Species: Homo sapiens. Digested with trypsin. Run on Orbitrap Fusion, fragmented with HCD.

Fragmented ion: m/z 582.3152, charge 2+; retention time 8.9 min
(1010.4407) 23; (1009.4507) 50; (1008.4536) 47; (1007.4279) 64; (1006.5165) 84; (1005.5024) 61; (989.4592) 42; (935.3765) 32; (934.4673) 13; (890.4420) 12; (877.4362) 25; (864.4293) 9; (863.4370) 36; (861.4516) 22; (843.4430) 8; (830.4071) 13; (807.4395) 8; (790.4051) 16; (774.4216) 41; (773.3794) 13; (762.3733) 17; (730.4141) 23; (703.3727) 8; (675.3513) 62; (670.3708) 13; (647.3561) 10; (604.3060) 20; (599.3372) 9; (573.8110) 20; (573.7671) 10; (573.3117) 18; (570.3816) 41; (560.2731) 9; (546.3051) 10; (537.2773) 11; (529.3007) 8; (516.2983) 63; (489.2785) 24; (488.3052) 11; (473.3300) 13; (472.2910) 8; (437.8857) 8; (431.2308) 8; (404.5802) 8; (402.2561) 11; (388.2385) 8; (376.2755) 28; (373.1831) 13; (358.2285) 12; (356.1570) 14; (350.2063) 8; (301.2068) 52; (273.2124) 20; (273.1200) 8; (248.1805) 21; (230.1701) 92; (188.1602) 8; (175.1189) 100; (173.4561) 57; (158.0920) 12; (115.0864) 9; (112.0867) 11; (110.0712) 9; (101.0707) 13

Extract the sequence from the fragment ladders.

For the precursor at m/z 582.3152 in charge state 2+, the neutral mass is 1162.616 Da.

For the y series, read from the C-terminus and start from water plus a proton (19.018):
y1 175.1189: +156.1011 = R
y? 489.2785: +314.1596 = an unresolved gap
y? 762.3733: +273.0948 = maybe C(+57.02) + L/I, or S + W; order not shown
MH+ - last y ion: 401.25 = maybe A + T, after taking off the terminal +229.16; order not shown

b series, read from the N-terminus, starting from a proton (1.007):
b1 301.2068: +300.1995 = A with the terminal +229.16
b2 402.2561: +101.0493 = T
b4 546.3051: +144.0490 = maybe G + S; order not shown
b5 675.3513: +129.0462 = E
b6 774.4216: +99.0703 = V
b7 861.4516: +87.0300 = S
Final b -> MH+ less water: 284.16 = maybe Q + R; order not shown

Across the two ladders, b 861.4516 to the complement of y 175.1189: 128.06 = Q

So far the sequence reads [+229.1629]-AT(144.0490 Da)EVSQR, with masses in place of the unread parts.

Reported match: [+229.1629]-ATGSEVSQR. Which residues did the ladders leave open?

GS weighs 144.053, for the gap of 144.0490.
Total: 1162.615 Da calculated, 1162.616 Da from the precursor.

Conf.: 99%
Assigned peaks:
- 175.1189: y1
- 489.2785: y4
- 762.3733: y7
- 301.2068: b1
- 402.2561: b2
- 546.3051: b4
- 675.3513: b5
- 774.4216: b6
- 861.4516: b7
- 158.0920: y1-NH3
- 373.1831: y3-NH3
- 843.4430: b7-H2O
- 273.2124: a1
- 647.3561: a5
- 573.3117: p-H2O²⁺
- 101.0707: imm. Q
- 112.0867: imm. R-NH3
- 230.1701: intact tag
- 573.8110: p-H2O²⁺ M+1